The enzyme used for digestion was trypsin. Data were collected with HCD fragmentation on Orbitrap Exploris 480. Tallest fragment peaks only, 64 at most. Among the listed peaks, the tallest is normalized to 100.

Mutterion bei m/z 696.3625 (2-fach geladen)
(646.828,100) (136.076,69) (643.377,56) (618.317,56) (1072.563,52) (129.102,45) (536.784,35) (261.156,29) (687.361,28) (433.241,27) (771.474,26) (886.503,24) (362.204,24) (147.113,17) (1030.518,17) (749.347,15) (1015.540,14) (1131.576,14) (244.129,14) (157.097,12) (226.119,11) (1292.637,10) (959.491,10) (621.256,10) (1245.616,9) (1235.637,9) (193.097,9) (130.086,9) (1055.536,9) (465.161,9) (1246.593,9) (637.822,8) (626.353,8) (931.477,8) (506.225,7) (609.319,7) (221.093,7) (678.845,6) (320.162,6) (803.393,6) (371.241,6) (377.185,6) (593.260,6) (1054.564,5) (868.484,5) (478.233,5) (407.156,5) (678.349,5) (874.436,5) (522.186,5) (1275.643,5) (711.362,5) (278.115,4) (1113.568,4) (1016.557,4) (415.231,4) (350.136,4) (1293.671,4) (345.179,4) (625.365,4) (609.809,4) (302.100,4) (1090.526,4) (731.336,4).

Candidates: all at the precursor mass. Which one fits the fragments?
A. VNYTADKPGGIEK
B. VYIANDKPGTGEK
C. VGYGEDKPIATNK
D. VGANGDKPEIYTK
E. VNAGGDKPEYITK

VGYGEDKPIATNK, candidate C. Tally of matched b and y ions: 7 for A, 4 for B, 24 for C, 7 for D and 4 for E.

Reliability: 99%
Marked peaks:
mz,ion
147.11,y1
261.16,y2
362.20,y3
433.24,y4
643.38,y6
771.47,y7
886.50,y8
1015.54,y9
1072.56,y10
536.78,y10++
1235.64,y11
618.32,y11++
1292.64,y12
646.83,y12++
157.10,b2
320.16,b3
377.19,b4
506.23,b5
621.26,b6
749.35,b7
959.49,b9
1030.52,b10
1131.58,b11
1245.62,b12
130.09,y1-NH3
244.13,y2-NH3
345.18,y3-NH3
415.23,y4-H2O
625.37,y6-H2O
626.35,y6-NH3
868.48,y8-H2O
1054.56,y10-H2O
1055.54,y10-NH3
609.32,y11-H2O++
609.81,y11-NH3++
637.82,y12-H2O++
731.34,b7-H2O
1113.57,b11-H2O
129.10,a2
478.23,a5
593.26,a6
687.36,precursor-H2O++
193.10,int. GY-CO
221.09,int. GY
278.12,int. GYG
302.10,int. GED
350.14,int. YGE
407.16,int. GYGE
465.16,int. YGED
136.08,Y immonium